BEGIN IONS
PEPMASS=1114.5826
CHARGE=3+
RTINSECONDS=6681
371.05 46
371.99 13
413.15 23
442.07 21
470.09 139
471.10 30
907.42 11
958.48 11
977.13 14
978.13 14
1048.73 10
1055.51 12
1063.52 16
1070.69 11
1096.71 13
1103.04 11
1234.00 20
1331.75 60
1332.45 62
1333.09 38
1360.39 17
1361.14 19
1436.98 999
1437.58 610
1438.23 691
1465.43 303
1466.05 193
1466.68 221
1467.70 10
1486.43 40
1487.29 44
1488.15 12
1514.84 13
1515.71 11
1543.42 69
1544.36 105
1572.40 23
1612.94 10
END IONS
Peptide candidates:
  [Carbamidomethyl]-AQNVPLPVSTLVEFVIAATDC[Carbamidomethyl]TAKEVTDPAK - unlikely
Observed mass: 3340.726 Da
Peak assignments:
371.05,b3
371.99,b3 M+1
413.15,y4-17
470.09,b4
471.10,b4 M+1
1234.00,y23^2+
1331.75,y25^2+
1436.98,y27^2+
1486.43,y28^2+
1543.42,y29^2+

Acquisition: The digest was prepared with trypsin. Which fragmentation method? CID. Fragment tolerance: 0.5 m/z.